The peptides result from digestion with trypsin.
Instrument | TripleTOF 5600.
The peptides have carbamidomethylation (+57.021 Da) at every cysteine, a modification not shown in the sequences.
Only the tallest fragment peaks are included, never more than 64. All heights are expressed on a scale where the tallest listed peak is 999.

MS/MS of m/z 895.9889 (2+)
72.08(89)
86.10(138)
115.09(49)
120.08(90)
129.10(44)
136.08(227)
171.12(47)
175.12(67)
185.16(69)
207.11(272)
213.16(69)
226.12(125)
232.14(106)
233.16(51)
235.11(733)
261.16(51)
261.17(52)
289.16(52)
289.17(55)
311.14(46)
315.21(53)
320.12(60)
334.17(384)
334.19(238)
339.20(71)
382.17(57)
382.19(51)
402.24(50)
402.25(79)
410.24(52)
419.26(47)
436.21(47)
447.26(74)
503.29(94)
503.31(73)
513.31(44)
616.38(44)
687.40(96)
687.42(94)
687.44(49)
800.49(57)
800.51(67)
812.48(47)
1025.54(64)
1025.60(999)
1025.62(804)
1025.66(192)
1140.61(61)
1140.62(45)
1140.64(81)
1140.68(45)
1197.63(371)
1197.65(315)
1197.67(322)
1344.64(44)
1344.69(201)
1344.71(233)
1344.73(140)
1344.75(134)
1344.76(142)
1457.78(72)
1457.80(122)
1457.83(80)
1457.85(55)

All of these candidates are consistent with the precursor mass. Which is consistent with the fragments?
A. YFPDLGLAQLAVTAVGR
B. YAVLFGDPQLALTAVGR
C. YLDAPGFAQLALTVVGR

The answer is B.

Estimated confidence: 99%
Fragment annotation: 175.12 y1; 232.14 y2; 402.24 y4; 503.29 y5; 616.38 y6; 687.42 y7; 800.51 y8; 1025.60 y10; 513.31 y10^2; 1140.64 y11; 1197.67 y12; 1344.73 y13; 1457.80 y14; 235.11 b2; 334.17 b3; 447.26 b4; 207.11 a2; 185.16 internal VL-28; 213.16 internal VL; 226.12 internal PQ; 233.16 internal LF-28; 261.16 internal LF; 339.20 internal PQL; 410.24 internal PQLA; 72.08 Imm-V; 86.10 Imm-L/I; 120.08 Imm-F; 136.08 Imm-Y